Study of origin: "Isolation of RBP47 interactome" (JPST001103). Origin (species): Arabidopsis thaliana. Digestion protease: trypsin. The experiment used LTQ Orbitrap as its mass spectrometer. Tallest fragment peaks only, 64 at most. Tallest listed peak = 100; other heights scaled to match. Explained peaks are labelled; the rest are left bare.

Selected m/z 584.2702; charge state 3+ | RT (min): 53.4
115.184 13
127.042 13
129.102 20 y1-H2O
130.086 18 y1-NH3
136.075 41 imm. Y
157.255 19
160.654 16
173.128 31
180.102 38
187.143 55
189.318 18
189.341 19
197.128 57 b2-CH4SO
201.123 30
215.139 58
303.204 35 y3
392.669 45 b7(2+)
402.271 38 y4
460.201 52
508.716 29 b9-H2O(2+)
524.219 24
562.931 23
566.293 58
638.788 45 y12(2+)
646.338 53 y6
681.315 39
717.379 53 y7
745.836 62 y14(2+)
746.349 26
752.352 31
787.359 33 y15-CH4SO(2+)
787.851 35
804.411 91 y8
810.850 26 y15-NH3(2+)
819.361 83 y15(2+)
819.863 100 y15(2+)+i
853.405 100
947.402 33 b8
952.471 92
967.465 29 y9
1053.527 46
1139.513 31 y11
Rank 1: LM(ox)DVHGDYSAEDVGVK (0.99)
Modified residues: oxidation on M2; Molecular formula: C74H115N19O28S; Calculated mass: 1749.7880 Da; Matched intensity: 52%; Bond coverage: 10 of 15; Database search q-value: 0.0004; Neutral mass: 1749.789 Da; Residues the ladder does not order: D3-V4, G6-D7, E11-D12, G14-K16
Probable second peptide in the scan: ITVTADGQFSK, 2+, precursor 583.81. Ions: 215.139 b2 | 566.293 y5 | 752.352 y7 | 853.405 y8 | 952.471 y9 | 1053.527 y10